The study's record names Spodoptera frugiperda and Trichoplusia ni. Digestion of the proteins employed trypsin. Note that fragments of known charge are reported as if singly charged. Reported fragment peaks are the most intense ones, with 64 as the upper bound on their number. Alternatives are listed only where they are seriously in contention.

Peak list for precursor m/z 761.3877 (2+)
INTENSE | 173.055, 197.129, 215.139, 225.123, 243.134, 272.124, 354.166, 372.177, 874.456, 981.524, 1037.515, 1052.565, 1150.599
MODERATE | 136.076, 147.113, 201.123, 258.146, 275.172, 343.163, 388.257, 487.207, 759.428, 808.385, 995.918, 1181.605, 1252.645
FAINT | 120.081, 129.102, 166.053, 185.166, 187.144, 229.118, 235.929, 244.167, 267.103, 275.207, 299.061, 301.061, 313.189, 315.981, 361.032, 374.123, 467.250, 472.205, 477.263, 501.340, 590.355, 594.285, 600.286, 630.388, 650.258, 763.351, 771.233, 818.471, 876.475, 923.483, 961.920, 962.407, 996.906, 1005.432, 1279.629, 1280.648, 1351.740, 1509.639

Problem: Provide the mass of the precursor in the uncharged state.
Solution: 1520.761 Da, where the mass equals 2 times (m/z − 1.00728).

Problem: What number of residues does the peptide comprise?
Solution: 12 amino acid residues.

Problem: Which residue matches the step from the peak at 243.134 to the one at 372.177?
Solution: The gap comes to 129.043. The residue that fits is glutamate (E), residue mass 129.043.

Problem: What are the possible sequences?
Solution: ELELYDEELLQK
Probability correct: 99%

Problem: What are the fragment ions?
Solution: 129.102: y1-18 | 136.076: imm(Y) | 147.113: y1 | 215.139: a2 | 225.123: b2-18 | 243.134: b2 | 258.146: y2-17 | 275.172: y2 | 354.166: b3-18 | 372.177: b3 | 374.123: int DEE | 388.257: y3 | 467.250: b4-18 | 487.207: int DEEL | 501.340: y4 | 630.388: y5 | 759.428: y6 | 763.351: b6 | 874.456: y7 | 1037.515: y8 | 1150.599: y9